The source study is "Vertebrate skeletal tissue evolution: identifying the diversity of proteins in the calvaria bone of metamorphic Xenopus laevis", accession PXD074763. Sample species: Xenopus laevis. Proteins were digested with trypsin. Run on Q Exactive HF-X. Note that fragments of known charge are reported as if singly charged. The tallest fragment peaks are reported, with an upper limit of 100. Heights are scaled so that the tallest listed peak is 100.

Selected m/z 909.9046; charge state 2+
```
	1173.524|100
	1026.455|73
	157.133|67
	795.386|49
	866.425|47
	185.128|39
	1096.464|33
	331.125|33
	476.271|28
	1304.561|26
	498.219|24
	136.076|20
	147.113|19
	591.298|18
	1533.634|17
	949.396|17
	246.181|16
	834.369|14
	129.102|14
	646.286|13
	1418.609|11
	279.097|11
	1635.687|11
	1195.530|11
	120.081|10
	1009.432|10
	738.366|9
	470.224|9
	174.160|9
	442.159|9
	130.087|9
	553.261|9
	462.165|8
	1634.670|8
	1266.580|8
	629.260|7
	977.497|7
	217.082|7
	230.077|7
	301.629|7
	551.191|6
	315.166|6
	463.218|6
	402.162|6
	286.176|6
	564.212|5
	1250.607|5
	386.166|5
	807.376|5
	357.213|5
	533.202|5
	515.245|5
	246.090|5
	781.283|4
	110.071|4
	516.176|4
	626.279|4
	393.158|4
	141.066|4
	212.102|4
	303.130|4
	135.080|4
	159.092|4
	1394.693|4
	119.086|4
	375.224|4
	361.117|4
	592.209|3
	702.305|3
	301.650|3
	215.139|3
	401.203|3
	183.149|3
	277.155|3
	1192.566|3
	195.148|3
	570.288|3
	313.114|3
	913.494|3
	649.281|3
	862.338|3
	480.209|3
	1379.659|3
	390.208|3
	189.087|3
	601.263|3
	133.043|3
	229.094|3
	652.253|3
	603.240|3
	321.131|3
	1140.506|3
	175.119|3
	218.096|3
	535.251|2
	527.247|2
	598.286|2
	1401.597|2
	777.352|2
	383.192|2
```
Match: AITDNMFC[+57.0215]AGFDTEVK, 0.99
Modifications: carbamidomethylation on C8 | Chemical formula: C78H119N19O27S2 | Theoretical neutral mass: 1817.7964 Da | Intensity explained: 69% | Cleavages seen: 14 of 15 | Protein: coagulation factor Xa (f10.L, Q6PAG2) | Protein's organism: Xenopus laevis | Precursor neutral mass: 1817.795 Da | Peptide ends: one end was not made by the enzyme
Annotated peaks:
y1: 147.113
y2: 246.181
y3: 375.224
y4: 476.271
y5: 591.298
y6: 738.366
y7: 795.386
y8: 866.425
y9: 1026.455
y10: 1173.524
y11: 1304.561
y12: 1418.609
y13: 1533.634
y14: 1634.670
b2: 185.128
b3: 286.176
b4: 401.203
b5: 515.245
b6: 646.286
y1-18: 129.102
y1-17: 130.087
y3-18: 357.213
y9-17: 1009.432
b4-18: 383.192
b5-17: 498.219
b6-17: 629.260
a2: 157.133
internal TD-28: 189.087
internal IT: 215.139
internal TD: 217.082
internal NM-28: 218.096
internal DN: 230.077
internal NM: 246.090
internal TDN-18: 313.114
internal TDN: 331.125
internal DNM: 361.117
internal NMF: 393.158
internal TDNM: 462.165
Imm-F: 120.081
Imm-C(cam): 133.043
y14 13C: 1635.687